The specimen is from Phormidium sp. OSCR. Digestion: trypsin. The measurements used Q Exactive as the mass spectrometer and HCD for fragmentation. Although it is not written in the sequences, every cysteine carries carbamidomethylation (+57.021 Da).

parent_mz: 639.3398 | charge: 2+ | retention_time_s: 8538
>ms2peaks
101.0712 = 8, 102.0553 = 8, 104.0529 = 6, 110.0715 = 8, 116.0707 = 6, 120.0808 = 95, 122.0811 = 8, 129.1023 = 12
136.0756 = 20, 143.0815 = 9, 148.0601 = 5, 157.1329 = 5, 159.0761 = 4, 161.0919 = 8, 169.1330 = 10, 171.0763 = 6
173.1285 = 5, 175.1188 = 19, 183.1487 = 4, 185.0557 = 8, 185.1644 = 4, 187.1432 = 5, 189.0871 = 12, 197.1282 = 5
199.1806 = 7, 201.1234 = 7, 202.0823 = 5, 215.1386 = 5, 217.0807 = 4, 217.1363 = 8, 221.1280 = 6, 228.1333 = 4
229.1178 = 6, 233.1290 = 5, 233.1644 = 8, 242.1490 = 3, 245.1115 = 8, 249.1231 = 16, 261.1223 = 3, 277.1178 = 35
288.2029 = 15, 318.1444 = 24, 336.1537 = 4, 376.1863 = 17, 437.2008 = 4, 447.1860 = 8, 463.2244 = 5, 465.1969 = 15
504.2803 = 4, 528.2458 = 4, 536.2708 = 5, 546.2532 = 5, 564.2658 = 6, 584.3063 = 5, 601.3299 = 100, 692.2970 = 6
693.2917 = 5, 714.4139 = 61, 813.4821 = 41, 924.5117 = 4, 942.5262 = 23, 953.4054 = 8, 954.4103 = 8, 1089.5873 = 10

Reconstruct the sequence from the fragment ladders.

The precursor is at m/z 639.3398, its charge is 2+, and its neutral mass is 1276.665 Da.

y ladder, read from the C-terminal end, beginning with water plus a proton (19.018):
y1 175.1188: +156.1010 = R
y2 288.2029: +113.0841 = L/I
y4 504.2803: +216.0774 = a gap that may be D + T, or E + S (this step gives no order)
y5 601.3299: +97.0496 = P
y6 714.4139: +113.0840 = L/I
y7 813.4821: +99.0682 = V
y8 942.5262: +129.0441 = E
y9 1089.5873: +147.0611 = F
Subtract the last y ion from the whole peptide (MH+): 188.09 = a gap that may be S + T (this step gives no order)

The b ladder begins at 1.007 (a proton) and is read from the N-terminus:
b2 189.0871: +188.0798 = a gap that may be G + M, or S + T (this step gives no order)
b3 336.1537: +147.0666 = F
b4 465.1969: +129.0432 = E
b5 564.2658: +99.0689 = V

So far the sequence reads (188.0798 Da)FEVLP(216.0774 Da)LR, with masses in place of the unread parts. Leu and Ile weigh the same, so both are written L.

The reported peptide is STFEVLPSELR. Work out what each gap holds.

188.0798: ST, 188.080 by calculation
216.0774: SE, 216.075 by calculation
Calculated mass 1276.666 Da; observed 1276.665 Da.

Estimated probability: 99%
Labelled peaks: 102.0553 immonium E | 120.0808 immonium F | 161.0919 a2 | 171.0763 b2-H2O | 175.1188 y1 | 189.0871 b2 | 201.1234 int. EV-CO | 217.0807 int. SE | 221.1280 int. TF-CO | 229.1178 int. EV | 249.1231 int. TF | 277.1178 int. FE | 288.2029 y2 | 318.1444 b3-H2O | 336.1537 b3 | 376.1863 int. FEV | 437.2008 a4 | 447.1860 b4-H2O | 465.1969 b4 | 504.2803 y4 | 536.2708 a5 | 546.2532 b5-H2O | 564.2658 b5 | 584.3063 y5-NH3 | 601.3299 y5 | 714.4139 y6 | 813.4821 y7 | 924.5117 y8-H2O | 942.5262 y8 | 1089.5873 y9